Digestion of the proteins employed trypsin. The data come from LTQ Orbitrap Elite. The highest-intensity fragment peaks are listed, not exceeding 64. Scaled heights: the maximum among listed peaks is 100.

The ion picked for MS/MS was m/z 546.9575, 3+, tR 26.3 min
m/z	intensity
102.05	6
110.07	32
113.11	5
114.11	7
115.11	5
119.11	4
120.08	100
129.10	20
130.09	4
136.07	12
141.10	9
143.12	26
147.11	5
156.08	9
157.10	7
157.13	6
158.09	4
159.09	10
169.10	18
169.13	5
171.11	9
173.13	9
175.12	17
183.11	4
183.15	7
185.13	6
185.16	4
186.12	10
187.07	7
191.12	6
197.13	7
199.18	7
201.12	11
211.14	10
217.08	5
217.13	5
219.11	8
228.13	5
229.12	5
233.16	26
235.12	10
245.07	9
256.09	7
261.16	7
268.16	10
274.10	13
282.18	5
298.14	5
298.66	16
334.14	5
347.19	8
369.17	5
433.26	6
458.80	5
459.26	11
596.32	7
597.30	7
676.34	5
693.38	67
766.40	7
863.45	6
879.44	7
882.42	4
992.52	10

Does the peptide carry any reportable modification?
The answer is no.

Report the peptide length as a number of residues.
15 residues.

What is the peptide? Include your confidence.
LFADSILADPHGNLR (confidence 0.99)

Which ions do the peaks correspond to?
{"immonium H": 110.07, "immonium F": 120.08, "internal LA-CO": 157.13, "y1-NH3": 158.09, "internal SI-CO": 173.13, "y1": 175.12, "internal SI-H2O": 183.11, "internal LA": 185.13, "internal AD": 187.07, "internal FA-CO": 191.12, "internal SI": 201.12, "internal FA": 219.11, "internal NL": 228.13, "a2": 233.16, "internal PH": 235.12, "internal ADS-H2O": 256.09, "b2": 261.16, "internal ADS": 274.10, "y5 2+": 298.66, "internal FAD": 334.14, "y6 2+": 347.19, "y4": 459.26, "y5": 596.32, "y6": 693.38, "y8": 879.44, "y9": 992.52}

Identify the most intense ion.
m/z 120.08 corresponds to immonium F, i.e. the immonium ion of phenylalanine.